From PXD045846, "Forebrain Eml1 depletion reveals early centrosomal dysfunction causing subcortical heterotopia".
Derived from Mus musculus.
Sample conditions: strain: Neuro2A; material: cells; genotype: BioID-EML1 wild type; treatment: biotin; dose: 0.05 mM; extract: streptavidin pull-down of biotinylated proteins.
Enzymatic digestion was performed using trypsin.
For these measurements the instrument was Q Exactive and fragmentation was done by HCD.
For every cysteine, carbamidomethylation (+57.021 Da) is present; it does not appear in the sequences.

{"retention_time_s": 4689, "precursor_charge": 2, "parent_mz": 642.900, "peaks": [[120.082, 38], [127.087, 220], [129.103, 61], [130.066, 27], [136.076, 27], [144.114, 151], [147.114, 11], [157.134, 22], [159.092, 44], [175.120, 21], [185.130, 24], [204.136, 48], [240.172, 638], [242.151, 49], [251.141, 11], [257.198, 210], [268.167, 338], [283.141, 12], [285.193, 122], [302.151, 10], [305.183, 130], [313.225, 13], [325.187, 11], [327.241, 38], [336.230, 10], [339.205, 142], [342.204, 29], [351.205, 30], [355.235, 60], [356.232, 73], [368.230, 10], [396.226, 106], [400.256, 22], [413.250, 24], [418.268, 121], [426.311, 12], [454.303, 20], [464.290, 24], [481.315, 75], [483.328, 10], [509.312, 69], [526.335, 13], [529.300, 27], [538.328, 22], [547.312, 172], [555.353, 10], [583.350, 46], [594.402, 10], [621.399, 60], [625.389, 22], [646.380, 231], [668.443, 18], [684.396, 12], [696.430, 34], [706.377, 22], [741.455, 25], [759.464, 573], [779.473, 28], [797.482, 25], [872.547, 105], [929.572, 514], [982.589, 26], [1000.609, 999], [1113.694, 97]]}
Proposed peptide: K[+43.0058]LAGILVELTGK
Confidence in the match: 0.90
Other possibilities: none found
Mods: carbamylation on K1; Intensity explained: 74%; Bond coverage: 11 of 11; Species: Escherichia coli
Interpreted peaks: y1-18 (129.103) | a1 (144.114) | y1 (147.114) | int LA-28 (157.134) | int LA (185.130) | y2 (204.136) | int LAG (242.151) | a2 (257.198) | b2-17 (268.167) | b2 (285.193) | y3 (305.183) | b3-17 (339.205) | int LVE (342.204) | int LAGI (355.235) | b3 (356.232) | b4-17 (396.226) | y4-18 (400.256) | b4 (413.250) | y4 (418.268) | b5-17 (509.312) | b5 (526.335) | y5-18 (529.300) | y5 (547.312) | y6 (646.380) | y7-18 (741.455) | y7 (759.464) | y8 (872.547) | y9 (929.572) | y10-18 (982.589) | y10 (1000.609) | y11 (1113.694)